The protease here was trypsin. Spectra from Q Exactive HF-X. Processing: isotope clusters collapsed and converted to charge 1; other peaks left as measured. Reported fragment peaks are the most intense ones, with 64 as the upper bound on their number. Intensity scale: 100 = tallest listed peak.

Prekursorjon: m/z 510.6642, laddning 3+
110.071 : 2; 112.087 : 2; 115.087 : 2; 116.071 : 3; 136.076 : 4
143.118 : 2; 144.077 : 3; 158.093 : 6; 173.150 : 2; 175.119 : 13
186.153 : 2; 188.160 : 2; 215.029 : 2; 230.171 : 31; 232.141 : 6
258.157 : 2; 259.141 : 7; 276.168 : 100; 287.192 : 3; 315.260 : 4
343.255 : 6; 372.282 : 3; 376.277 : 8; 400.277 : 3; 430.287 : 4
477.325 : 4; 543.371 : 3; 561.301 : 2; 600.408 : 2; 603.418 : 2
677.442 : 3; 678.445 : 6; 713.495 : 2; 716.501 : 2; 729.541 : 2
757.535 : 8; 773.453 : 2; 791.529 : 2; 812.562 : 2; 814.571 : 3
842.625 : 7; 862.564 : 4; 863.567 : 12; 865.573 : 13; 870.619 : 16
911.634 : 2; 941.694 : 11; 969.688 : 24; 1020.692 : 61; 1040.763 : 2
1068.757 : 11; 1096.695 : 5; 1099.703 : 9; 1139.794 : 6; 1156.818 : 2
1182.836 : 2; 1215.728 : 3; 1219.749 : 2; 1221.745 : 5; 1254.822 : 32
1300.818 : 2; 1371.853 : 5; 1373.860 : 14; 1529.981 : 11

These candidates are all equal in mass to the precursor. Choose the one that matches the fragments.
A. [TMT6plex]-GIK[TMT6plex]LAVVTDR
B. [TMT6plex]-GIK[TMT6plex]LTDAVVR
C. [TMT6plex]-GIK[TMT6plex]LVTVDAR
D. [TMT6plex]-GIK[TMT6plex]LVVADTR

Answer: D, [TMT6plex]-GIK[TMT6plex]LVVADTR. How many b and y ions match? 8 for A, 7 for B, 9 for C and 13 for D.

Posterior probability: 0.99
Matched peaks: 112.087 [imm R-NH3] | 158.093 [y1-NH3] | 175.119 [y1] | 230.171 [whole tag] | 258.157 [y2-H2O] | 259.141 [y2-NH3] | 276.168 [y2] | 287.192 [b1] | 372.282 [a2] | 400.277 [b2] | 561.301 [y5] | 678.445 [b9 2+] | 729.541 [a3] | 757.535 [b3] | 773.453 [y7] | 842.625 [a4] | 870.619 [b4] | 941.694 [a5] | 969.688 [b5] | 1040.763 [a6] | 1068.757 [b6] | 1139.794 [b7] | 1254.822 [b8] | 1529.981 [p]